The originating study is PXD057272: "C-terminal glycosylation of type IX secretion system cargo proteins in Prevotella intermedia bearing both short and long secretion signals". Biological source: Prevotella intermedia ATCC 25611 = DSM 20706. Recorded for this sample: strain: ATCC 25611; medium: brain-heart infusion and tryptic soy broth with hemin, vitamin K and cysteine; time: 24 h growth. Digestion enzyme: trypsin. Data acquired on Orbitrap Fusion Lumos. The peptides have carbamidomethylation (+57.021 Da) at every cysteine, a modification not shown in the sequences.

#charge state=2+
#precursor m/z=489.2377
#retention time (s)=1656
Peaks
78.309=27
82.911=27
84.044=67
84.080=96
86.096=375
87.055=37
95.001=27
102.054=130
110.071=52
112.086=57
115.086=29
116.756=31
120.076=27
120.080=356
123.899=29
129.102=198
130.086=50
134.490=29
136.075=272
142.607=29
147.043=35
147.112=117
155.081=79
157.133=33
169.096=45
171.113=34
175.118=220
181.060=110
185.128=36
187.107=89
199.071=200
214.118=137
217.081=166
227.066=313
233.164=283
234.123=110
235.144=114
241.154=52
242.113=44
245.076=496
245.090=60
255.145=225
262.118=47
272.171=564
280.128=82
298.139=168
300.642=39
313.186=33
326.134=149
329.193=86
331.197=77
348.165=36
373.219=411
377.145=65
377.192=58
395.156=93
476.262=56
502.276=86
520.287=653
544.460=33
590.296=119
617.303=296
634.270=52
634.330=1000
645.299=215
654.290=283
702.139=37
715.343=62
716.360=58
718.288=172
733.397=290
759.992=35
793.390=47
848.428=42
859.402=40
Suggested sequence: EDVNFTPR, 99%
Calculated monoisotopic mass: 976.4614 Da; Precursor mass error: -0.6 ppm; Matched intensity: 56%; Cleavages seen: 7 of 7; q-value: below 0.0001; Observed mass: 976.461 Da; Stretches of unproven order: none
Ion assignments:
| m/z | ion |
|---|---|
| 84.04 | immonium E-H2O |
| 87.06 | immonium N |
| 102.05 | a1 |
| 112.09 | immonium R-NH3 |
| 120.08 | immonium F |
| 175.12 | y1 |
| 214.12 | internal VN |
| 217.08 | a2 |
| 227.07 | b2-H2O |
| 234.12 | internal NF-CO |
| 245.08 | b2 |
| 255.15 | y2-NH3 |
| 262.12 | internal NF |
| 272.17 | y2 |
| 326.13 | b3-H2O |
| 373.22 | y3 |
| 502.28 | y4-H2O |
| 520.29 | y4 |
| 617.30 | y5-NH3 |
| 634.33 | y5 |
| 733.40 | y6 |
| 848.43 | y7 |